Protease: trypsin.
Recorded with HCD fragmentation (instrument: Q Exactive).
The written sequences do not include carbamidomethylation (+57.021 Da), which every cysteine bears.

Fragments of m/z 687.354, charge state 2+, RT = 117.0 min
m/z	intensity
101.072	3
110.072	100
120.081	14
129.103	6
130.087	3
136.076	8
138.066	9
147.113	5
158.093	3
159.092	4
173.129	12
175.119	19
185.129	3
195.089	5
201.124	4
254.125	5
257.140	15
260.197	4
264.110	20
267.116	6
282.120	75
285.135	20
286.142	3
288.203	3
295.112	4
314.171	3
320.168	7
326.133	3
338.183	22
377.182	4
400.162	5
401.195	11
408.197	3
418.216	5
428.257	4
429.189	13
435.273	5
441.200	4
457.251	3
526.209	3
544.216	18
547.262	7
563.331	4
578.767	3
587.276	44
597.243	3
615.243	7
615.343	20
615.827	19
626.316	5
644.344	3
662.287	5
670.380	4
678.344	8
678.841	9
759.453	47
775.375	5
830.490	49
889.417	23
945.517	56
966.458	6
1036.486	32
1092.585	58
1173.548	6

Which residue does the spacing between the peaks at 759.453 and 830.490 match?
Spacing 71.037 -> alanine (A), residue mass 71.037.

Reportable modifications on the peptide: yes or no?
No modification to report.

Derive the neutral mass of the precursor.
M = (m/z − 1.00728) × 2 = 1372.693 Da.

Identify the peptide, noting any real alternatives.
#1 SGHFDAPVQFLR, 99%

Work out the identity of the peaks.
175.119 [y(1) +R] | 288.203 [y(2) +L] | 435.273 [y(3) +F] | 563.331 [y(4) +Q] | 759.453 [y(6) +PV] | 830.490 [y(7) +A] | 945.517 [y(8) +D] | 1092.585 [y(9) +F] | 282.120 [b(3) +SGH] | 429.189 [b(4) +F] | 544.216 [b(5) +D] | 158.093 [y(1)-NH3] | 264.110 [b(3)-H2O] | 526.209 [b(5)-H2O] | 597.243 [b(6)-H2O] | 254.125 [a(3)] | 401.195 [a(4)] | 678.344 [precursor-H2O++] | 678.841 [precursor-NH3++] | 195.089 [int. GH] | 257.140 [int. HF-CO] | 285.135 [int. HF] | 400.162 [int. HFD] | 101.072 [imm. Q] | 110.072 [imm. H] | 120.081 [imm. F]

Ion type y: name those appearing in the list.
y1, y2, y3, y4, y6, y7, y8 and y9.

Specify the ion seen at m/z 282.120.
That peak, m/z 282.120, is b(3): the first 3 residues (SGH), charge 1+.

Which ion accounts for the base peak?
The peak at m/z 110.072 is imm. H: the immonium ion of histidine.

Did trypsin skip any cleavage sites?
No site was missed.